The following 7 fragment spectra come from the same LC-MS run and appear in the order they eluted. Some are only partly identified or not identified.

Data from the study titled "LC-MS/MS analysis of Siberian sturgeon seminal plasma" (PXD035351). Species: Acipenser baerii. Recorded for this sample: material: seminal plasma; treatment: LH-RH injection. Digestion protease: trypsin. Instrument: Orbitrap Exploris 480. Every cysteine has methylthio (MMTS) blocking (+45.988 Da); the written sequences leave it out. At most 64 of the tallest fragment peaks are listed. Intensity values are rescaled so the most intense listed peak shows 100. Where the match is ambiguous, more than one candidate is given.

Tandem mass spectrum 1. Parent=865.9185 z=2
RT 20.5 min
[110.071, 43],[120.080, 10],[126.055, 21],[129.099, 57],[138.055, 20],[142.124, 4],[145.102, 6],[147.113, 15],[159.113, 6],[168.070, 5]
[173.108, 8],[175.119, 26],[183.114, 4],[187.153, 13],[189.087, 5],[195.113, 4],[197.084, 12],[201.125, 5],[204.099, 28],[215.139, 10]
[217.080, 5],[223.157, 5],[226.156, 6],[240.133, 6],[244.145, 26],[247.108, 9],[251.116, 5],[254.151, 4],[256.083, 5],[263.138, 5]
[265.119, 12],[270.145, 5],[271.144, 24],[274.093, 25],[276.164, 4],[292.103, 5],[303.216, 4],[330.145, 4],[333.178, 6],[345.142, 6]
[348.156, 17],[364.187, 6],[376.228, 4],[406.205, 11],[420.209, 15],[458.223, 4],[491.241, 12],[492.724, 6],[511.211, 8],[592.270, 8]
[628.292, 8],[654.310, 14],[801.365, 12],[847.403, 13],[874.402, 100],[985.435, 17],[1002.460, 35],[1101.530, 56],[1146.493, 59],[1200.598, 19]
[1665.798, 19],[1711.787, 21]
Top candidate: YTTYVVQPGQADSGSR as its M+2 isotope (99%)
Marked peaks:
[110.071, 43] = ?,[120.080, 10] = ?,[126.055, 21] = ?,[129.099, 57] = ?,[138.055, 20] = ?,[142.124, 4] = ?,[145.102, 6] = ?,[147.113, 15] = ?,[159.113, 6] = ?,[168.070, 5] = ?
[173.108, 8] = ?,[175.119, 26] = y1,[183.114, 4] = ?,[187.153, 13] = ?,[189.087, 5] = ?,[195.113, 4] = ?,[197.084, 12] = ?,[201.125, 5] = ?,[204.099, 28] = ?,[215.139, 10] = ?
[217.080, 5] = ?,[223.157, 5] = ?,[226.156, 6] = ?,[240.133, 6] = ?,[244.145, 26] = ?,[247.108, 9] = b2-H2O,[251.116, 5] = ?,[254.151, 4] = ?,[256.083, 5] = ?,[263.138, 5] = ?
[265.119, 12] = b2,[270.145, 5] = ?,[271.144, 24] = ?,[274.093, 25] = ?,[276.164, 4] = ?,[292.103, 5] = ?,[303.216, 4] = ?,[330.145, 4] = ?,[333.178, 6] = ?,[345.142, 6] = ?
[348.156, 17] = b3-H2O,[364.187, 6] = internal-TYV,[376.228, 4] = ?,[406.205, 11] = y4,[420.209, 15] = ?,[458.223, 4] = ?,[491.241, 12] = ?,[492.724, 6] = y10-H2O(2+),[511.211, 8] = ?,[592.270, 8] = y6
[628.292, 8] = b5,[654.310, 14] = ?,[801.365, 12] = ?,[847.403, 13] = ?,[874.402, 100] = y9,[985.435, 17] = y10-NH3,[1002.460, 35] = y10,[1101.530, 56] = y11,[1146.493, 59] = ?,[1200.598, 19] = y12
[1665.798, 19] = ?,[1711.787, 21] = ?

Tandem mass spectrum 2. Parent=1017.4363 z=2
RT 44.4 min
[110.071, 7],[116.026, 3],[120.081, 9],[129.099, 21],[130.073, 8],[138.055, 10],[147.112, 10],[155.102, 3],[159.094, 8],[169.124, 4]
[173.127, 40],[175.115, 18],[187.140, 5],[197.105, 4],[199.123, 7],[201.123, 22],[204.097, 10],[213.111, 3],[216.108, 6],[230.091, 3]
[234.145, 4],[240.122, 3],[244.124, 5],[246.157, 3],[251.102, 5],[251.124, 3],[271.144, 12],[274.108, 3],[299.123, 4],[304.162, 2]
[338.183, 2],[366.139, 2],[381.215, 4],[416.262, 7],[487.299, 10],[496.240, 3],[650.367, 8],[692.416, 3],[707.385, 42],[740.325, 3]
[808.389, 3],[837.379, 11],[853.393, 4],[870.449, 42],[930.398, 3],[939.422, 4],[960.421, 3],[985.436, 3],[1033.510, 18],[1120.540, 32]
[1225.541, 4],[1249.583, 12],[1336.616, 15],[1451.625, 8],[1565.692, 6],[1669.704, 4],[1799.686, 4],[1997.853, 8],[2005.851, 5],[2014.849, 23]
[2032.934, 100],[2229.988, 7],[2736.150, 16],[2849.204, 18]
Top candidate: CLENDYESYYGYAGALR as its M+1 isotope (90%); CLEN(+0.98)DYESYYGYAGALR (5%)
Protein: Serotransferrin-2 (tf2, A0AAD8DEM1)
Location: 524-540
Marked peaks (top candidate):
[110.071, 7] = ?,[116.026, 3] = ?,[120.081, 9] = ?,[129.099, 21] = ?,[130.073, 8] = ?,[138.055, 10] = ?,[147.112, 10] = ?,[155.102, 3] = ?,[159.094, 8] = ?,[169.124, 4] = ?
[173.127, 40] = ?,[175.115, 18] = ?,[187.140, 5] = ?,[197.105, 4] = ?,[199.123, 7] = ?,[201.123, 22] = ?,[204.097, 10] = ?,[213.111, 3] = ?,[216.108, 6] = ?,[230.091, 3] = ?
[234.145, 4] = ?,[240.122, 3] = ?,[244.124, 5] = ?,[246.157, 3] = ?,[251.102, 5] = ?,[251.124, 3] = ?,[271.144, 12] = ?,[274.108, 3] = ?,[299.123, 4] = ?,[304.162, 2] = ?
[338.183, 2] = ?,[366.139, 2] = ?,[381.215, 4] = ?,[416.262, 7] = y4,[487.299, 10] = y5,[496.240, 3] = ?,[650.367, 8] = y6,[692.416, 3] = ?,[707.385, 42] = y7,[740.325, 3] = ?
[808.389, 3] = ?,[837.379, 11] = ?,[853.393, 4] = ?,[870.449, 42] = y8,[930.398, 3] = ?,[939.422, 4] = ?,[960.421, 3] = ?,[985.436, 3] = ?,[1033.510, 18] = y9,[1120.540, 32] = y10
[1225.541, 4] = ?,[1249.583, 12] = y11,[1336.616, 15] = ?,[1451.625, 8] = ?,[1565.692, 6] = ?,[1669.704, 4] = ?,[1799.686, 4] = ?,[1997.853, 8] = ?,[2005.851, 5] = ?,[2014.849, 23] = ?
[2032.934, 100] = ?,[2229.988, 7] = ?,[2736.150, 16] = ?,[2849.204, 18] = ?

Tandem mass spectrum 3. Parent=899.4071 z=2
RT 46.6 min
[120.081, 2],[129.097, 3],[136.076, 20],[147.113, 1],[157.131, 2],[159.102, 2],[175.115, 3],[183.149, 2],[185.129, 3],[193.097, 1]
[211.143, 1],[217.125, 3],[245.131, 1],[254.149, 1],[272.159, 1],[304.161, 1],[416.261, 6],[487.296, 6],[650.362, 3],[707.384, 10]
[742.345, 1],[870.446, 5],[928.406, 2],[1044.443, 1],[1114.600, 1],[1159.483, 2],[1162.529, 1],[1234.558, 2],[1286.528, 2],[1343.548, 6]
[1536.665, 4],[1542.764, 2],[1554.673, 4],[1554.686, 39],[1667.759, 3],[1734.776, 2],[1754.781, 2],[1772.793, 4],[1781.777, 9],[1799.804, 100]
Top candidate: MLPIGGADDGEHSQNEK (90%)
Marked peaks:
[120.081, 2] = ?,[129.097, 3] = ?,[136.076, 20] = ?,[147.113, 1] = y1,[157.131, 2] = ?,[159.102, 2] = ?,[175.115, 3] = ?,[183.149, 2] = ?,[185.129, 3] = ?,[193.097, 1] = ?
[211.143, 1] = ?,[217.125, 3] = ?,[245.131, 1] = b2,[254.149, 1] = ?,[272.159, 1] = ?,[304.161, 1] = ?,[416.261, 6] = ?,[487.296, 6] = ?,[650.362, 3] = ?,[707.384, 10] = ?
[742.345, 1] = y6,[870.446, 5] = ?,[928.406, 2] = y8,[1044.443, 1] = ?,[1114.600, 1] = ?,[1159.483, 2] = ?,[1162.529, 1] = ?,[1234.558, 2] = ?,[1286.528, 2] = y12,[1343.548, 6] = y13
[1536.665, 4] = y15-NH3,[1542.764, 2] = ?,[1554.673, 4] = ?,[1554.686, 39] = ?,[1667.759, 3] = ?,[1734.776, 2] = ?,[1754.781, 2] = ?,[1772.793, 4] = ?,[1781.777, 9] = ?,[1799.804, 100] = ?

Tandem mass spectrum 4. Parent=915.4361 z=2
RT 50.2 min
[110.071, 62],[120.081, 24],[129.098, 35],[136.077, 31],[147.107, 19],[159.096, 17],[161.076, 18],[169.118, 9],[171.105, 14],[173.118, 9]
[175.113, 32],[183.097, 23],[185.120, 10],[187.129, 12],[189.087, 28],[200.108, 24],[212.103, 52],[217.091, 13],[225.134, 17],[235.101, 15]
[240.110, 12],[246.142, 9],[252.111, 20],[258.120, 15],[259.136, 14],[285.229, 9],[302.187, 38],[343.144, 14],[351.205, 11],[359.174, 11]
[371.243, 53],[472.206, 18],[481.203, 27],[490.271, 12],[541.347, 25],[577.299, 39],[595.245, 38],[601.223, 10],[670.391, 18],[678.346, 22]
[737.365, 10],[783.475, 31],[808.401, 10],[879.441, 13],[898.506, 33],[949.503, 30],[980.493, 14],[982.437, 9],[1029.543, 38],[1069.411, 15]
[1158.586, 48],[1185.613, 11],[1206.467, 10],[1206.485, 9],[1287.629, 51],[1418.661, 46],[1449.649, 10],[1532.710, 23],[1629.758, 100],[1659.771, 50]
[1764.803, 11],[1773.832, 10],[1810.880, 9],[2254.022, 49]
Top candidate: AQPNMEEMDIEGIPVR as its M+1 isotope (99%)
Protein: Zonadhesin (EOD39_17202, A0A444V3Z8)
Location: 172-187
Marked peaks:
[110.071, 62] = ?,[120.081, 24] = ?,[129.098, 35] = ?,[136.077, 31] = ?,[147.107, 19] = ?,[159.096, 17] = ?,[161.076, 18] = ?,[169.118, 9] = ?,[171.105, 14] = ?,[173.118, 9] = ?
[175.113, 32] = ?,[183.097, 23] = ?,[185.120, 10] = ?,[187.129, 12] = ?,[189.087, 28] = ?,[200.108, 24] = ?,[212.103, 52] = ?,[217.091, 13] = ?,[225.134, 17] = ?,[235.101, 15] = ?
[240.110, 12] = ?,[246.142, 9] = ?,[252.111, 20] = ?,[258.120, 15] = ?,[259.136, 14] = ?,[285.229, 9] = ?,[302.187, 38] = ?,[343.144, 14] = internal-PNM,[351.205, 11] = ?,[359.174, 11] = ?
[371.243, 53] = y3,[472.206, 18] = ?,[481.203, 27] = ?,[490.271, 12] = ?,[541.347, 25] = y5,[577.299, 39] = ?,[595.245, 38] = ?,[601.223, 10] = ?,[670.391, 18] = y6,[678.346, 22] = ?
[737.365, 10] = ?,[783.475, 31] = y7,[808.401, 10] = ?,[879.441, 13] = ?,[898.506, 33] = y8,[949.503, 30] = ?,[980.493, 14] = ?,[982.437, 9] = ?,[1029.543, 38] = y9,[1069.411, 15] = ?
[1158.586, 48] = y10,[1185.613, 11] = ?,[1206.467, 10] = ?,[1206.485, 9] = ?,[1287.629, 51] = y11,[1418.661, 46] = y12,[1449.649, 10] = ?,[1532.710, 23] = y13,[1629.758, 100] = y14,[1659.771, 50] = ?
[1764.803, 11] = ?,[1773.832, 10] = ?,[1810.880, 9] = ?,[2254.022, 49] = ?

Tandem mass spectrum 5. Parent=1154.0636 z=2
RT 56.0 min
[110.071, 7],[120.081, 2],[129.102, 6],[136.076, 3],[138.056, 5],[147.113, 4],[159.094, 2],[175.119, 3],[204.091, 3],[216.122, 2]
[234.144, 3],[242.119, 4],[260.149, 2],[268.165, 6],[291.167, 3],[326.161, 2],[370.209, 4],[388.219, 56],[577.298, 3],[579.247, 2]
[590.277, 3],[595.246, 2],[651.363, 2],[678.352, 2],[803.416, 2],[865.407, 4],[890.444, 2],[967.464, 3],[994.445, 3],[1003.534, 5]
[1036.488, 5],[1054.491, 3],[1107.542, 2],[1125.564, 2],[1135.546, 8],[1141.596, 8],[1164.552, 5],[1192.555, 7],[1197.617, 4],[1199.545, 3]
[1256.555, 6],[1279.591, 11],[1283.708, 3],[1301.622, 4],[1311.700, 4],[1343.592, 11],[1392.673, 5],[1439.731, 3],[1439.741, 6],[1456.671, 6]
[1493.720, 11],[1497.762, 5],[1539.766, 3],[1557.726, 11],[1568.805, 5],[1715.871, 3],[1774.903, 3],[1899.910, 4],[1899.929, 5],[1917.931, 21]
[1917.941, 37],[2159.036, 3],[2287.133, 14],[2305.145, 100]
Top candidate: ATLYSNVTLSGGSSLFEGM(+15.99)EAR as its M+1 isotope (75%); ATLYSN(+0.98)VTLSGGSSLFEGM(+15.99)EAR (5%)
Marked peaks (top candidate):
[110.071, 7] = ?,[120.081, 2] = immonium F,[129.102, 6] = ?,[136.076, 3] = immonium Y,[138.056, 5] = ?,[147.113, 4] = ?,[159.094, 2] = ?,[175.119, 3] = y1,[204.091, 3] = ?,[216.122, 2] = ?
[234.144, 3] = ?,[242.119, 4] = ?,[260.149, 2] = ?,[268.165, 6] = b3-H2O,[291.167, 3] = ?,[326.161, 2] = ?,[370.209, 4] = ?,[388.219, 56] = ?,[577.298, 3] = ?,[579.247, 2] = y5
[590.277, 3] = ?,[595.246, 2] = ?,[651.363, 2] = ?,[678.352, 2] = ?,[803.416, 2] = ?,[865.407, 4] = ?,[890.444, 2] = ?,[967.464, 3] = ?,[994.445, 3] = ?,[1003.534, 5] = ?
[1036.488, 5] = ?,[1054.491, 3] = ?,[1107.542, 2] = ?,[1125.564, 2] = ?,[1135.546, 8] = y11-CH4SO,[1141.596, 8] = ?,[1164.552, 5] = ?,[1192.555, 7] = y12-CH4SO,[1197.617, 4] = ?,[1199.545, 3] = y11
[1256.555, 6] = y12,[1279.591, 11] = y13-CH4SO,[1283.708, 3] = ?,[1301.622, 4] = ?,[1311.700, 4] = ?,[1343.592, 11] = y13,[1392.673, 5] = y14-CH4SO,[1439.731, 3] = ?,[1439.741, 6] = ?,[1456.671, 6] = y14
[1493.720, 11] = y15-CH4SO,[1497.762, 5] = ?,[1539.766, 3] = ?,[1557.726, 11] = y15,[1568.805, 5] = ?,[1715.871, 3] = ?,[1774.903, 3] = ?,[1899.910, 4] = ?,[1899.929, 5] = ?,[1917.931, 21] = ?
[1917.941, 37] = ?,[2159.036, 3] = ?,[2287.133, 14] = ?,[2305.145, 100] = ?

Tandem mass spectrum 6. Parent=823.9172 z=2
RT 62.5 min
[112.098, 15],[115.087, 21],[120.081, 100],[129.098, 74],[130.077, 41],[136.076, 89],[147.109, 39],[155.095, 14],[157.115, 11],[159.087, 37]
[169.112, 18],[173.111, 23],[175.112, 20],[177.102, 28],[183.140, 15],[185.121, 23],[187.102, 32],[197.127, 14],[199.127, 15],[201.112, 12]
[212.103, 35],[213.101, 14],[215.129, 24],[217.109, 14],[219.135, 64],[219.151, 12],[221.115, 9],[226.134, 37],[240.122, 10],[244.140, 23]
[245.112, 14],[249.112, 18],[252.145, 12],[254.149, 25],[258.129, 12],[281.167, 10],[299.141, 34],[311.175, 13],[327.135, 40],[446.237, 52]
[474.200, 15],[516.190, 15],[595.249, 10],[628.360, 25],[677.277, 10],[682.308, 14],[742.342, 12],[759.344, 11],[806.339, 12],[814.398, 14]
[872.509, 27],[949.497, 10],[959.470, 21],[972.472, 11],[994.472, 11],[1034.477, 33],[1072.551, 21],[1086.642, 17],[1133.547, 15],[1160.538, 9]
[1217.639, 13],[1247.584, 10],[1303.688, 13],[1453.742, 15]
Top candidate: YYFVLDSEPIDVGK as its M+2 isotope (60%)
Marked peaks:
[112.098, 15] = ?,[115.087, 21] = ?,[120.081, 100] = immonium F,[129.098, 74] = ?,[130.077, 41] = ?,[136.076, 89] = immonium Y,[147.109, 39] = ?,[155.095, 14] = ?,[157.115, 11] = ?,[159.087, 37] = ?
[169.112, 18] = ?,[173.111, 23] = ?,[175.112, 20] = ?,[177.102, 28] = ?,[183.140, 15] = ?,[185.121, 23] = ?,[187.102, 32] = ?,[197.127, 14] = ?,[199.127, 15] = ?,[201.112, 12] = ?
[212.103, 35] = ?,[213.101, 14] = ?,[215.129, 24] = ?,[217.109, 14] = ?,[219.135, 64] = ?,[219.151, 12] = ?,[221.115, 9] = ?,[226.134, 37] = ?,[240.122, 10] = ?,[244.140, 23] = ?
[245.112, 14] = ?,[249.112, 18] = ?,[252.145, 12] = ?,[254.149, 25] = ?,[258.129, 12] = ?,[281.167, 10] = ?,[299.141, 34] = a2,[311.175, 13] = ?,[327.135, 40] = b2,[446.237, 52] = ?
[474.200, 15] = b3,[516.190, 15] = ?,[595.249, 10] = ?,[628.360, 25] = y6,[677.277, 10] = ?,[682.308, 14] = ?,[742.342, 12] = ?,[759.344, 11] = ?,[806.339, 12] = ?,[814.398, 14] = precursor-NH3(2+)
[872.509, 27] = ?,[949.497, 10] = ?,[959.470, 21] = y9,[972.472, 11] = ?,[994.472, 11] = ?,[1034.477, 33] = ?,[1072.551, 21] = y10,[1086.642, 17] = ?,[1133.547, 15] = ?,[1160.538, 9] = ?
[1217.639, 13] = ?,[1247.584, 10] = ?,[1303.688, 13] = ?,[1453.742, 15] = ?

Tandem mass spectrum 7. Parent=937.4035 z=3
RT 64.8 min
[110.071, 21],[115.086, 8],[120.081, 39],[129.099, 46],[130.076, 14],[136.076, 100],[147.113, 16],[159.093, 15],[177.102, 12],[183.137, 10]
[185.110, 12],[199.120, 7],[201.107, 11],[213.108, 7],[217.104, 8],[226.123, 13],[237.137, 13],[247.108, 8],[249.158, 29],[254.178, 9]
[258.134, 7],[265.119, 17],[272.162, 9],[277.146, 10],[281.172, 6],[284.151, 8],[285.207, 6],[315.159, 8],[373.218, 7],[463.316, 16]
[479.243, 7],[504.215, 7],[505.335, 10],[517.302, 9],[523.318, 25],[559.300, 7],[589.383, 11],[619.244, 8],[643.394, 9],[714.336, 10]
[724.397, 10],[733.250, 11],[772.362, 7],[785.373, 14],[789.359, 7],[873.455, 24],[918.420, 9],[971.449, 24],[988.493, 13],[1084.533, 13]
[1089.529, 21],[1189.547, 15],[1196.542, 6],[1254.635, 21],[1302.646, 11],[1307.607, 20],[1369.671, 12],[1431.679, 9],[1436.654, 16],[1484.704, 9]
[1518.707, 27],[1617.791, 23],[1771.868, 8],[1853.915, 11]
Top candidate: YLGGAEDNVSCFAESMTDGEKWTPR as its M+1 isotope (85%); YLGGAEDN(+0.98)VSCFAESMTDGEKWTPR (5%)
Protein: Fascin (EOD39_12143, A0A444UM68)
Location: 105-129
Marked peaks (top candidate):
[110.071, 21] = ?,[115.086, 8] = ?,[120.081, 39] = immonium F,[129.099, 46] = ?,[130.076, 14] = ?,[136.076, 100] = immonium Y,[147.113, 16] = ?,[159.093, 15] = immonium W,[177.102, 12] = ?,[183.137, 10] = ?
[185.110, 12] = ?,[199.120, 7] = ?,[201.107, 11] = ?,[213.108, 7] = ?,[217.104, 8] = ?,[226.123, 13] = ?,[237.137, 13] = ?,[247.108, 8] = ?,[249.158, 29] = a2,[254.178, 9] = ?
[258.134, 7] = ?,[265.119, 17] = ?,[272.162, 9] = ?,[277.146, 10] = ?,[281.172, 6] = ?,[284.151, 8] = ?,[285.207, 6] = ?,[315.159, 8] = ?,[373.218, 7] = y3,[463.316, 16] = ?
[479.243, 7] = ?,[504.215, 7] = ?,[505.335, 10] = ?,[517.302, 9] = ?,[523.318, 25] = ?,[559.300, 7] = y4,[589.383, 11] = ?,[619.244, 8] = ?,[643.394, 9] = ?,[714.336, 10] = ?
[724.397, 10] = ?,[733.250, 11] = ?,[772.362, 7] = ?,[785.373, 14] = ?,[789.359, 7] = ?,[873.455, 24] = y7,[918.420, 9] = ?,[971.449, 24] = y8-NH3,[988.493, 13] = y8,[1084.533, 13] = ?
[1089.529, 21] = y9,[1189.547, 15] = ?,[1196.542, 6] = ?,[1254.635, 21] = ?,[1302.646, 11] = ?,[1307.607, 20] = y11,[1369.671, 12] = ?,[1431.679, 9] = ?,[1436.654, 16] = y12,[1484.704, 9] = ?
[1518.707, 27] = ?,[1617.791, 23] = ?,[1771.868, 8] = ?,[1853.915, 11] = ?